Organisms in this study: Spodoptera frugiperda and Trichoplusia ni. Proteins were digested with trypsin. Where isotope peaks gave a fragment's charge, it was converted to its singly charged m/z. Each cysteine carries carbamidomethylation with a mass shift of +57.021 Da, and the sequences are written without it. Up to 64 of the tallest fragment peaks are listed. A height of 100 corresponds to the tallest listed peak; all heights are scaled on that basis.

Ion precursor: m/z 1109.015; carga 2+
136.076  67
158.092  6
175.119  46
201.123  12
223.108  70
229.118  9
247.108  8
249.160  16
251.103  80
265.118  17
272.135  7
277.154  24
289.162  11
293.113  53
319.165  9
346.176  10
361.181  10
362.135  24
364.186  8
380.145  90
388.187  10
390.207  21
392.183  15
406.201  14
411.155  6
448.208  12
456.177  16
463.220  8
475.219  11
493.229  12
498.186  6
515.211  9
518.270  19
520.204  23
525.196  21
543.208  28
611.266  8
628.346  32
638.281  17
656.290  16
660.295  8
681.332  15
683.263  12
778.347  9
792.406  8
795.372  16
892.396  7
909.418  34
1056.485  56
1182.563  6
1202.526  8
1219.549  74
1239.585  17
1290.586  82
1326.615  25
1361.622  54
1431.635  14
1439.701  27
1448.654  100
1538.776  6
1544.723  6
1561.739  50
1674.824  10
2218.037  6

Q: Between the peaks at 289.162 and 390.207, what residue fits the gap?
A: The spacing comes out at 101.045. That corresponds to threonine (T), residue mass 101.048.

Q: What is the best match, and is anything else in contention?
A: {"SYEYLLSAAYFNNYQTNR": 0.99}

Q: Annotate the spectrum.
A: [(175.119, "y1"), (289.162, "y2"), (390.207, "y3"), (518.270, "y4"), (681.332, "y5"), (795.372, "y6"), (909.418, "y7"), (1056.485, "y8"), (1219.549, "y9"), (1290.586, "y10"), (1361.622, "y11"), (1448.654, "y12"), (1561.739, "y13"), (1674.824, "y14"), (251.103, "b2"), (380.145, "b3"), (543.208, "b4"), (656.290, "b5"), (158.092, "y1-NH3"), (272.135, "y2-NH3"), (778.347, "y6-NH3"), (892.396, "y7-NH3"), (1202.526, "y9-NH3"), (1431.635, "y12-NH3"), (1544.723, "y13-NH3"), (362.135, "b3-H2O"), (525.196, "b4-H2O"), (638.281, "b5-H2O"), (223.108, "a2"), (515.211, "a4"), (201.123, "LS internal"), (249.160, "YL-CO internal"), (265.118, "YE-CO internal"), (277.154, "YL internal"), (293.113, "YE internal"), (388.187, "EYL-H2O internal"), (406.201, "EYL internal"), (456.177, "YEY internal"), (136.076, "imm Y")]